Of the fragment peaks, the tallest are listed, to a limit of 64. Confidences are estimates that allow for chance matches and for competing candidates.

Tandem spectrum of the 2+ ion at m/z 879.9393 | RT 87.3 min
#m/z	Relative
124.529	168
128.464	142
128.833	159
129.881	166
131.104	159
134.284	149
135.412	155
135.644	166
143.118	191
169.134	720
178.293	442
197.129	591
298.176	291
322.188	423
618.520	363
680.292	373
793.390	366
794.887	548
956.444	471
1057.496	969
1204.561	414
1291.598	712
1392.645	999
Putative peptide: AVPVTSFTYINEDFR
Reliability: 0.99
Modifications: none; Calculated mass: 1757.8625 Da; Error: +0.9 ppm; Backbone bonds with an ion: 8 of 14; Protein match: Leucine zipper putative tumor suppressor 2 (LZTS2, Q9BRK4); Residues: 82-96; Neutral mass: 1757.864 Da; Residues whose order the peaks leave open: A1-V2, P3-V4, I10-D13, F14-R15
Fragment annotation:
mz,ion
1392.645,y11
1057.496,y8
169.134,internal VP-CO
1291.598,y10
197.129,internal VP
794.887,y13^2+
956.444,y7
322.188,y2
1204.561,y9
793.390,y6
298.176,internal PVT
143.118,a2

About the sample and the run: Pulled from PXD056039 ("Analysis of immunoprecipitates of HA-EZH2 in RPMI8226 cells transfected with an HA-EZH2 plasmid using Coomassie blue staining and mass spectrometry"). Source organism: Homo sapiens. Experimental condition: strain: RPMI8226; material: myeloma cell line immunoprecipitate; genotype: transfected with HA-EZH2 plasmid; treatment: anti-HA immunoprecipitation (bait HA-EZH2); extract: anti-HA immunoprecipitate, SDS-PAGE gel band, trypsin digest. Protein digestion was performed with trypsin. Run on LTQ Orbitrap, fragmented with HCD.